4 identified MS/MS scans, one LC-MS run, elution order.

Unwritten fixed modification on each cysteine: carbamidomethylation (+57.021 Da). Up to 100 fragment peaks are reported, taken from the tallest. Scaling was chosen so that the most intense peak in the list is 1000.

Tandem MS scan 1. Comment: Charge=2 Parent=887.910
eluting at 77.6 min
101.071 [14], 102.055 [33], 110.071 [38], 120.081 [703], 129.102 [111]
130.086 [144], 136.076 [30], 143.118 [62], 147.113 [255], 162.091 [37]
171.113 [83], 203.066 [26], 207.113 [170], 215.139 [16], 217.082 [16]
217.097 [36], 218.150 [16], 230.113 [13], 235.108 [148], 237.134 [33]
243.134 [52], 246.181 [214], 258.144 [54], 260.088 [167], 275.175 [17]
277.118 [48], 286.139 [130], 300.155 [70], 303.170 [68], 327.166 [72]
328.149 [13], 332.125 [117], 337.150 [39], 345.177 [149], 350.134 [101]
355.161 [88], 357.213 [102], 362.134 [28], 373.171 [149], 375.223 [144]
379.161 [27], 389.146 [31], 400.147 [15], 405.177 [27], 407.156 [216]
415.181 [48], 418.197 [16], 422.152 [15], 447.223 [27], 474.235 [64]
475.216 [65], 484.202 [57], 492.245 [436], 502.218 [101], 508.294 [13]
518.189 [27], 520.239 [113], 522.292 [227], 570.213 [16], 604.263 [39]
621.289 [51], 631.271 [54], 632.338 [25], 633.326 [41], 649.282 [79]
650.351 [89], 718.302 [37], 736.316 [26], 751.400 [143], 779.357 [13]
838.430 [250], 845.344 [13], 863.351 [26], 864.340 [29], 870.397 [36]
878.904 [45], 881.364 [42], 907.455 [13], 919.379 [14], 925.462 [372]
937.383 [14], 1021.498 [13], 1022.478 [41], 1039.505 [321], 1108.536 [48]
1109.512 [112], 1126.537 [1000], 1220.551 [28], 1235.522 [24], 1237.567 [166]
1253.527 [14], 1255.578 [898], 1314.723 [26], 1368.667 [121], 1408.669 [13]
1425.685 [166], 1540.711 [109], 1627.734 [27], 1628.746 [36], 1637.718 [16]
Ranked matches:
- FSDGLESNSSTQFEVK (confidence 99%)
Calculated mass: 1773.8057 Da
What each peak is:
m/z 101.071: immonium Q
m/z 102.055: immonium E
m/z 120.081: immonium F
m/z 129.102: y1-H2O
m/z 130.086: y1-NH3
m/z 143.118: internal-GL-CO
m/z 147.113: y1
m/z 171.113: internal-GL
m/z 203.066: internal-SD
m/z 207.113: a2
m/z 215.139: internal-LE-CO
m/z 217.082: internal-ES
m/z 217.097: b2-H2O
m/z 230.113: internal-TQ
m/z 235.108: b2
m/z 243.134: internal-LE
m/z 246.181: y2
m/z 260.088: internal-SDG
m/z 277.118: internal-FE
m/z 286.139: internal-DGL
m/z 300.155: internal-GLE
m/z 332.125: b3-H2O
m/z 350.134: b3
m/z 357.213: y3-H2O
m/z 373.171: internal-SDGL
m/z 375.223: y3
m/z 379.161: a4
m/z 389.146: b4-H2O
m/z 405.177: internal-QFE
m/z 407.156: b4
m/z 415.181: internal-DGLE
m/z 492.245: a5
m/z 520.239: b5
m/z 522.292: y4
m/z 621.289: a6
m/z 631.271: b6-H2O
m/z 632.338: y5-H2O
m/z 633.326: y5-NH3
m/z 649.282: b6
m/z 650.351: y5
m/z 718.302: b7-H2O
m/z 736.316: b7
m/z 751.400: y6
m/z 838.430: y7
m/z 878.904: prec-H2O 2+
m/z 907.455: y8-H2O
m/z 919.379: b9-H2O
m/z 925.462: y8
m/z 937.383: b9
m/z 1021.498: y9-H2O
m/z 1022.478: y9-NH3
m/z 1039.505: y9
m/z 1108.536: y10-H2O
m/z 1109.512: y10-NH3
m/z 1126.537: y10
m/z 1235.522: b12-H2O
m/z 1237.567: y11-H2O
m/z 1253.527: b12
m/z 1255.578: y11
m/z 1368.667: y12
m/z 1408.669: y13-NH3
m/z 1425.685: y13
m/z 1540.711: y14
m/z 1627.734: y15
m/z 1628.746: y15 M+1

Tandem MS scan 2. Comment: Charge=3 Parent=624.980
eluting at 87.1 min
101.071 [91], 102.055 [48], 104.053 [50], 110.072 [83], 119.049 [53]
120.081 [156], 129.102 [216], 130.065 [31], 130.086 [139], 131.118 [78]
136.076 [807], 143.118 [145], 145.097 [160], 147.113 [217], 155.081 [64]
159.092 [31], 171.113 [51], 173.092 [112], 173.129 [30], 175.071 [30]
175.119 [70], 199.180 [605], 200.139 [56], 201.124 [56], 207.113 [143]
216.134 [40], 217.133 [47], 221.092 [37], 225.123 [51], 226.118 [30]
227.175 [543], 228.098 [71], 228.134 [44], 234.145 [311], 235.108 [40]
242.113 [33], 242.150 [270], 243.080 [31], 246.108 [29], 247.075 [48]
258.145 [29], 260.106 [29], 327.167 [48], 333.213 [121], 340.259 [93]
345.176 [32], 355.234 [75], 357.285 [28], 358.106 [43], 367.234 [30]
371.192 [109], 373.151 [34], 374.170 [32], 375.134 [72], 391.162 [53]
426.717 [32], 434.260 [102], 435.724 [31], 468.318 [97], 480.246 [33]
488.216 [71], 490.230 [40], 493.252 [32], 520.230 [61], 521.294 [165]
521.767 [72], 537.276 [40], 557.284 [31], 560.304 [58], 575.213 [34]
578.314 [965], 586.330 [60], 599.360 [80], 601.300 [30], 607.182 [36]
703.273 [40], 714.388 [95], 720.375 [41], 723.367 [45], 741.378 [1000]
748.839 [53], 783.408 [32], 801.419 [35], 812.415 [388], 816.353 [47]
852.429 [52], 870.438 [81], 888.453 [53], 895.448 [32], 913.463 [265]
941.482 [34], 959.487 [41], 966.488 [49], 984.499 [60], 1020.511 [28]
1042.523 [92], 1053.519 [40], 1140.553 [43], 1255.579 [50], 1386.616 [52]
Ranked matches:
- LLLQMDSSATAYGSTVSK selected as M+1 (confidence 90%)
Calculated mass: 1870.9346 Da
What each peak is:
m/z 101.071: immonium Q
m/z 104.053: immonium M
m/z 129.102: y1-H2O
m/z 130.086: y1-NH3
m/z 136.076: immonium Y
m/z 145.097: internal-AT-CO
m/z 147.113: y1
m/z 155.081: internal-AT-H2O
m/z 173.092: internal-AT
m/z 173.129: internal-TV-CO
m/z 175.071: internal-SS
m/z 199.180: a2
m/z 201.124: internal-TV
m/z 207.113: internal-AY-CO
m/z 216.134: y2-H2O
m/z 221.092: internal-YG
m/z 227.175: b2
m/z 228.098: internal-SSA-H2O
m/z 234.145: y2
m/z 235.108: internal-AY
m/z 242.150: internal-LQ
m/z 246.108: internal-SSA
m/z 247.075: internal-MD
m/z 260.106: internal-QM
m/z 333.213: y3
m/z 340.259: b3
m/z 345.176: internal-GSTV
m/z 355.234: internal-LLQ
m/z 371.192: y7 2+
m/z 375.134: internal-QMD
m/z 434.260: y4
m/z 468.318: b4
m/z 488.216: internal-LQMD
m/z 521.294: y5
m/z 560.304: y6-H2O
m/z 578.314: y6
m/z 599.360: b5
m/z 714.388: b6
m/z 723.367: y7-H2O
m/z 741.378: y7
m/z 783.408: b7-H2O
m/z 801.419: b7
m/z 812.415: y8
m/z 870.438: b8-H2O
m/z 888.453: b8
m/z 895.448: y9-H2O
m/z 913.463: y9
m/z 941.482: b9-H2O
m/z 959.487: b9
m/z 966.488: y10-H2O
m/z 984.499: y10
m/z 1042.523: b10-H2O
m/z 1053.519: y11-H2O
m/z 1140.553: y12-H2O
m/z 1255.579: y13-H2O
m/z 1386.616: y14-H2O

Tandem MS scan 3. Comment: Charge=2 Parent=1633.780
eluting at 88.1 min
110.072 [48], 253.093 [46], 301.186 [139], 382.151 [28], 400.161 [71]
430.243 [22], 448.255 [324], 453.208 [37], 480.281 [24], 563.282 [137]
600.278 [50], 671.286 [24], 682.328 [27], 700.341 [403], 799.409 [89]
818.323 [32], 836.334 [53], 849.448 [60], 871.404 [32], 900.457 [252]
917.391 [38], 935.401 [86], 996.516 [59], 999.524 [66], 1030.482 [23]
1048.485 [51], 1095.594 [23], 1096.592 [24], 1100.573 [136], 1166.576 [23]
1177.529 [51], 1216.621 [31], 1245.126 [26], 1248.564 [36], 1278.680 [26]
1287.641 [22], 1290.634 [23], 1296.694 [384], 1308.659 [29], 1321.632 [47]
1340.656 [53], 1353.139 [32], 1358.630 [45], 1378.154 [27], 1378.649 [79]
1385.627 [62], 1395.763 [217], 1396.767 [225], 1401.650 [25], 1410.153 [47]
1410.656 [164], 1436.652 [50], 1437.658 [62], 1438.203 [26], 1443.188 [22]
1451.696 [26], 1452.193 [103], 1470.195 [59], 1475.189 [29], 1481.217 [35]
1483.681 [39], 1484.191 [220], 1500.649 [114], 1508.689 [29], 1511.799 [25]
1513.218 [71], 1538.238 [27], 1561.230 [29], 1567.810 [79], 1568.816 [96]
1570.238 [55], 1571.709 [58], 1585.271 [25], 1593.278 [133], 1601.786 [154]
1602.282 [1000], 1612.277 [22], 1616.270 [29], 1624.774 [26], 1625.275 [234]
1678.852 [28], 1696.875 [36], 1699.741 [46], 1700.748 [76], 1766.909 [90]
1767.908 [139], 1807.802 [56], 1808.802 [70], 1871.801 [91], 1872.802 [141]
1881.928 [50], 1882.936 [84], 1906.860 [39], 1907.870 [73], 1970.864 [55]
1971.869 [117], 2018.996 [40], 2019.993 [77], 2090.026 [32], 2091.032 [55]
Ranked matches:
- LESEETM(+15.99)VLEAHDAQGDVPVTVTVHDFPGK (confidence 99%)
Calculated mass: 3265.5449 Da
What each peak is:
m/z 110.072: immonium H
m/z 253.093: internal-HD
m/z 301.186: y3
m/z 400.161: internal-HDF
m/z 430.243: y4-H2O
m/z 448.255: y4
m/z 453.208: internal-TVHD
m/z 563.282: y5
m/z 671.286: b6-H2O
m/z 682.328: y6-H2O
m/z 700.341: y6
m/z 799.409: y7
m/z 818.323: b7-H2O
m/z 836.334: b7
m/z 871.404: b8-CH4SO
m/z 900.457: y8
m/z 917.391: b8-H2O
m/z 935.401: b8
m/z 999.524: y9
m/z 1030.482: b9-H2O
m/z 1048.485: b9
m/z 1100.573: y10
m/z 1166.576: y22 2+
m/z 1177.529: b10
m/z 1248.564: b11
m/z 1278.680: y12-H2O
m/z 1296.694: y12
m/z 1321.632: b12-CH4SO
m/z 1385.627: b12
m/z 1395.763: y13
m/z 1396.767: y13 M+1
m/z 1401.650: b26-NH3 2+
m/z 1410.153: b26 2+
m/z 1436.652: b13-CH4SO
m/z 1437.658: b13-CH4SO M+1
m/z 1483.681: b27 2+
m/z 1500.649: b13
m/z 1567.810: y15
m/z 1568.816: y15 M+1
m/z 1601.786: prec-CH4SO 2+
m/z 1624.774: prec-H2O 2+
m/z 1625.275: prec-NH3 2+
m/z 1678.852: y16-NH3
m/z 1699.741: b15
m/z 1700.748: b15 M+1
m/z 1766.909: y17
m/z 1767.908: y17 M+1
m/z 1807.802: b17-CH4SO
m/z 1808.802: b17-CH4SO M+1
m/z 1871.801: b17
m/z 1872.802: b17 M+1
m/z 1881.928: y18
m/z 1882.936: y18 M+1
m/z 1906.860: b18-CH4SO
m/z 1907.870: b18-CH4SO M+1
m/z 1970.864: b18
m/z 1971.869: b18 M+1
m/z 2018.996: y19
m/z 2019.993: y19 M+1
m/z 2090.026: y20
m/z 2091.032: y20 M+1

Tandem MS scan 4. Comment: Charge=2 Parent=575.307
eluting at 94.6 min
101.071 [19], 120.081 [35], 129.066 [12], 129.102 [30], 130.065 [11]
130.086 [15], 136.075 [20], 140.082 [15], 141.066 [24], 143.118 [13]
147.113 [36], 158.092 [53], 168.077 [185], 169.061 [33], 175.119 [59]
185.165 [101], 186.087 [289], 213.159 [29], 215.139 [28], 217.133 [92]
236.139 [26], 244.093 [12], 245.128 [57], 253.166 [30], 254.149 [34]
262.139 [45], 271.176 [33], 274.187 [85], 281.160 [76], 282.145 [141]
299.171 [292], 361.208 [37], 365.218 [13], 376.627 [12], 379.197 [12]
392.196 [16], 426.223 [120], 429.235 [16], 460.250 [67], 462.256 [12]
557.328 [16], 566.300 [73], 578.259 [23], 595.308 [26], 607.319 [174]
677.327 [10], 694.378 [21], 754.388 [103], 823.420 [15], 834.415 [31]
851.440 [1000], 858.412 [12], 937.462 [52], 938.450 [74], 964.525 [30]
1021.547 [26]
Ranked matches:
- QGIPFFGQ(+0.98)VR (confidence 99%)
Calculated mass: 1148.5978 Da
What each peak is:
m/z 101.071: a1
m/z 120.081: immonium F
m/z 158.092: a2
m/z 168.077: b2-H2O
m/z 169.061: b2-NH3
m/z 175.119: y1
m/z 186.087: b2
m/z 217.133: internal-PF-CO
m/z 245.128: internal-PF
m/z 271.176: a3
m/z 274.187: y2
m/z 281.160: b3-H2O
m/z 282.145: b3-NH3
m/z 299.171: b3
m/z 379.197: b4-NH3
m/z 392.196: internal-PFF
m/z 426.223: y7 2+
m/z 460.250: y4
m/z 566.300: prec-H2O 2+
m/z 578.259: internal-PFFGQ(+0.98)
m/z 607.319: y5
m/z 677.327: internal-PFFGQ(+0.98)V
m/z 754.388: y6
m/z 834.415: y7-NH3
m/z 851.440: y7
m/z 858.412: b8-H2O
m/z 964.525: y8
m/z 1021.547: y9

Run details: Derived from Homo sapiens. Development of a rapid single-run LC-MS workflow (plasma proteome profiling) to quantify hundreds of plasma proteomes, including from finger-prick blood, with 20 min gradients. Runs include reproducibility replicates, repeated sampling of individuals over days and times of day, serum from individuals over time, dilution and contamination tests, and pre-fractionated plasma for a deep reference proteome. The digest was prepared with trypsin. Fragmentation was carried out by HCD.